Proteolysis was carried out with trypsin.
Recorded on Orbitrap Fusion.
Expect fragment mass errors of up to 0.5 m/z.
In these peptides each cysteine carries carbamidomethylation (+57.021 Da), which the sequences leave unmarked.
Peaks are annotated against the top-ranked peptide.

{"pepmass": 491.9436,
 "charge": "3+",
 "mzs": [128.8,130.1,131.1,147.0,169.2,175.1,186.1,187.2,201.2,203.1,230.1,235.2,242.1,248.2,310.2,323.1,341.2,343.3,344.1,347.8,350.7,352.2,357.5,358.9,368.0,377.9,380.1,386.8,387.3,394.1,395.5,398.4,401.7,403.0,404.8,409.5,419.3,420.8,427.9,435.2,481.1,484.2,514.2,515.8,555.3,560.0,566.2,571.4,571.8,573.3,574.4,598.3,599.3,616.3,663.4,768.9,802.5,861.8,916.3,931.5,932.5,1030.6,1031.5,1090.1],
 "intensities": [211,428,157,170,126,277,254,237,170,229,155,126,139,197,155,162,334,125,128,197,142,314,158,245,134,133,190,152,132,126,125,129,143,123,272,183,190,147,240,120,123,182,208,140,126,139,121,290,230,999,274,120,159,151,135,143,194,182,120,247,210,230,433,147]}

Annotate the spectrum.
- y5, 573.3
- y1-NH3, 130.1
- a2, 175.1
- y5 13C, 574.4
- y8, 931.5
- y9, 1030.6
- b2, 203.1
- y2, 248.2
- y7, 802.5
- y1, 147.0
- y2-H2O, 230.1
- y7 2+, 401.7
- y9 2+, 515.8
- b7 2+, 387.3

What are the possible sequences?
  TTLQVETKPVETK: 99%

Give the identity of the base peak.
m/z 573.3 is y5: the last 5 residues (PVETK), charge 1+.